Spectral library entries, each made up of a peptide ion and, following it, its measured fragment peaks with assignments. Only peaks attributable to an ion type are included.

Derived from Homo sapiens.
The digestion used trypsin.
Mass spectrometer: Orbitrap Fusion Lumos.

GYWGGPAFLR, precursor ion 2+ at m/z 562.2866
120.080	183	imm(F)
136.076	206	imm(Y)
159.092	749	imm(W)
175.119	93	y1
193.097	337	a2
244.108	37	int WG
301.129	39	int WGG
443.732	292	y8-NH3^2+
464.196	49	b4
603.361	252	y5
660.382	350	y6
717.403	999	y7
903.481	401	y8
Posterior probability: 99%

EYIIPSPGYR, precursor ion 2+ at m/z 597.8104
136.075	80	imm(Y)
175.118	118	y1
199.180	74	int II-CO
227.175	30	int II
265.118	237	a2
275.102	48	b2-H2O
293.113	394	b2
338.674	63	y6^2+
388.186	82	b3-H2O
406.197	142	b3
475.232	37	y4-NH3
492.256	68	y4
579.287	43	y5
676.340	999	y6
789.423	222	y7
902.505	127	y8
Posterior probability: 99%